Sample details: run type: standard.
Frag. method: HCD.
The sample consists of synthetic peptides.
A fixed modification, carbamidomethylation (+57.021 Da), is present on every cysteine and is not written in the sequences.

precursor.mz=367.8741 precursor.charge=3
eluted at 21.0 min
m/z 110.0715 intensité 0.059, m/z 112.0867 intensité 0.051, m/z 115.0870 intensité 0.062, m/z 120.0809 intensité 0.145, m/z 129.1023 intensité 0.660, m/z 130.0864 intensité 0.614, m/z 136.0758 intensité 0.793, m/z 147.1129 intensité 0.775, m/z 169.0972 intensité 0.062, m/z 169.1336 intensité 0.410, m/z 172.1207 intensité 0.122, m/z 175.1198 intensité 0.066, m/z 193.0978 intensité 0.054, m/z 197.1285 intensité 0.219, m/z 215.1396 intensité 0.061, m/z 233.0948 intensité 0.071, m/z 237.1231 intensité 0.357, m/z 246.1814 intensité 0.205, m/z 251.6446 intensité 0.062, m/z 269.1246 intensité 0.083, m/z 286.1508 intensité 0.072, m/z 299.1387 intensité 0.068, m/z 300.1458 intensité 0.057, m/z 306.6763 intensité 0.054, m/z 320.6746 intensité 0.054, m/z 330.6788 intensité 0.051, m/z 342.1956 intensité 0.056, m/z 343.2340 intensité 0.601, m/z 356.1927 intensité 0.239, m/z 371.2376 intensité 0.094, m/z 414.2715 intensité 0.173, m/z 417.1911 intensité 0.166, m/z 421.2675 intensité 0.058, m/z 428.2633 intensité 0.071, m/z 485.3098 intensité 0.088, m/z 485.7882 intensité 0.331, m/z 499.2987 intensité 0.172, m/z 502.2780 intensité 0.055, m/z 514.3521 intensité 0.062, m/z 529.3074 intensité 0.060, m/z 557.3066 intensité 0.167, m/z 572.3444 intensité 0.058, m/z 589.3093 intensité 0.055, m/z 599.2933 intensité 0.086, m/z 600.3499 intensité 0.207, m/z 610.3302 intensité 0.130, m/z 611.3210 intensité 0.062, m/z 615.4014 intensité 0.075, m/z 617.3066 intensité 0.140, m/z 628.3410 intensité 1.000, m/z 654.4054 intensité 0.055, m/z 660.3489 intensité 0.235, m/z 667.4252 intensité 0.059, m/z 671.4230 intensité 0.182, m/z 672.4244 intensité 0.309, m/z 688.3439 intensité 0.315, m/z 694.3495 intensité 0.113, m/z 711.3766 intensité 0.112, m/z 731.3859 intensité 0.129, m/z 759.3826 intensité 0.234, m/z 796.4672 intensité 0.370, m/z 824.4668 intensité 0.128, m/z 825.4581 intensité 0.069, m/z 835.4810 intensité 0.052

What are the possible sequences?
MERLSAAPVK
Certainty: 99%

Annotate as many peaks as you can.
ion	m/z
y1 +K	147.1129
y2 +V	246.1814
y3 +P	343.2340
y3(2+)	172.1207
y4 +A	414.2715
y5 +A	485.3098
y6 +S	572.3444
y8(2+) +RL	421.2675
y9(2+) +E	485.7882
b3 +MER	417.1911
b5 +LS	617.3066
b6 +A	688.3439
b7 +A	759.3826
y1-H2O	129.1023
y1-NH3	130.0864
b5-H2O	599.2933
a2	233.0948
a5	589.3093
a6	660.3489
a7	731.3859
RLSA internal	428.2633
imm(R-NH3)	112.0867

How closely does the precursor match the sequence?
Expected m/z 367.8743; deviation -0.7 ppm.

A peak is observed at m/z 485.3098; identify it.
m/z 485.3098 is y5: the last 5 residues (AAPVK), charge 1+.

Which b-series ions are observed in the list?
b3, b5, b6 and b7.